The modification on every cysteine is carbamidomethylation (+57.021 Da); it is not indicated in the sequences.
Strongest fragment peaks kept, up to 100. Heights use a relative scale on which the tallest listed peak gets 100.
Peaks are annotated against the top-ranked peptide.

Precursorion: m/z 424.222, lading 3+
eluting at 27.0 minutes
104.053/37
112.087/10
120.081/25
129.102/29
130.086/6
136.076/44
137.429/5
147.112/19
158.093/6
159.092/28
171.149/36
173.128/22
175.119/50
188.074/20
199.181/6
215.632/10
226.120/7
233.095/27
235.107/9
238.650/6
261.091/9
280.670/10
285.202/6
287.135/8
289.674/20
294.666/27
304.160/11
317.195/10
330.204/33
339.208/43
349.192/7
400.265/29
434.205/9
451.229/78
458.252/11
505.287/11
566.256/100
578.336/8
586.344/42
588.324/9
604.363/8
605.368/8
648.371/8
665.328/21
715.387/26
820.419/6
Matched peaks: 175.12 is y1 +R, 304.16 is y2 +E, 451.23 is y3 +F, 226.12 is y3^2+, 566.26 is y4 +D, 665.33 is y5 +V, 285.20 is b2 +RK, 505.29 is b4 +YG, 820.42 is b7 +TVD, 158.09 is y1-NH3, 287.14 is y2-NH3, 434.21 is y3-NH3, 215.63 is b3-H2O^2+, 588.32 is b5-H2O, 294.67 is b5-H2O^2+, 112.09 is imm. R-NH3, 120.08 is imm. F, 136.08 is imm. Y
Top candidate: RKYGTVDFER (confidence 99%)
Elemental formula: C56H87N17O17
Monoisotopic mass: 1269.6466 Da
Explained intensity: 46%
Bond coverage: 7 of 9
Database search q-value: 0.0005
Measured neutral mass: 1269.644 Da

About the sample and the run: Material from Dreissena polymorpha was analysed. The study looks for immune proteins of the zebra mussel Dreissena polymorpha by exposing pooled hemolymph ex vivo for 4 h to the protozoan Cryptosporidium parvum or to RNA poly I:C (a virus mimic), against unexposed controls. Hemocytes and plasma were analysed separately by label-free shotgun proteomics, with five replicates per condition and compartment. The proteins underwent trypsin digestion. Instrument | Q Exactive HF.